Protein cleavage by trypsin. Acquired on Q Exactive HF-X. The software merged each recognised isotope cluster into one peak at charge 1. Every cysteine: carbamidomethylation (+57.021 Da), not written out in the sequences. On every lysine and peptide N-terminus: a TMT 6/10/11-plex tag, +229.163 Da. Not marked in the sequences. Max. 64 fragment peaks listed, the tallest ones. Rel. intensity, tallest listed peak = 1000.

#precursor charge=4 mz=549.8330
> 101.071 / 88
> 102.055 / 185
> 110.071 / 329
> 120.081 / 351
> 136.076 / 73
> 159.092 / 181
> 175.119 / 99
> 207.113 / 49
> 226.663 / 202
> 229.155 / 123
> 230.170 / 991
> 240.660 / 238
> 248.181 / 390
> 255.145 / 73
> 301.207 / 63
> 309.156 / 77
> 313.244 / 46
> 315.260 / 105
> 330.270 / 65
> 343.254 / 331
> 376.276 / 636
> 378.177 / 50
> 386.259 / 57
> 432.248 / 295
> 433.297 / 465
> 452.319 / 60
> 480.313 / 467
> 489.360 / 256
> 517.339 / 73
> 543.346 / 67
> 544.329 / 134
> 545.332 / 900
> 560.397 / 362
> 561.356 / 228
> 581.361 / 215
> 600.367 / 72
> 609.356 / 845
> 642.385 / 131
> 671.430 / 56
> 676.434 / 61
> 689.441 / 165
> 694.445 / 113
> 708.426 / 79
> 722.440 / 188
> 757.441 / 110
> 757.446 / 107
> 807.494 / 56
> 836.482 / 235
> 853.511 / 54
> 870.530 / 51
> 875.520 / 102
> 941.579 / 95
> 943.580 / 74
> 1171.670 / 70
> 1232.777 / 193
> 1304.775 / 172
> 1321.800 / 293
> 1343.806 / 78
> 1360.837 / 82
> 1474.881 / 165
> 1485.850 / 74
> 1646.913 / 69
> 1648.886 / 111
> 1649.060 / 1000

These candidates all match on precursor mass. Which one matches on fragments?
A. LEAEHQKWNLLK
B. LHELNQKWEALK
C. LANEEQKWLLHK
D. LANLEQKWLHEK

B
In terms of matched b and y ions, the counts are 5 for A, 15 for B, 2 for C and 3 for D.

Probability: 99%
Interpreted peaks: {"101.071": "imm(Q)", "102.055": "imm(E)", "110.071": "imm(H)", "159.092": "imm(W)", "230.170": "whole tag", "240.660": "b2++", "315.260": "a1+", "343.254": "b1+", "376.276": "y1+", "452.319": "a2+", "480.313": "b2+", "489.360": "y2+", "545.332": "precursor-H2O++++", "560.397": "y3+", "581.361": "a3+", "600.367": "internal-NQK", "609.356": "b3+", "671.430": "y4-H2O+", "689.441": "y4+", "694.445": "a4+", "722.440": "b4+", "836.482": "b5+", "875.520": "y5+", "1232.777": "y6+", "1304.775": "b7-NH3+", "1321.800": "b7+", "1343.806": "y7-NH3+", "1360.837": "y7+", "1474.881": "y8+"}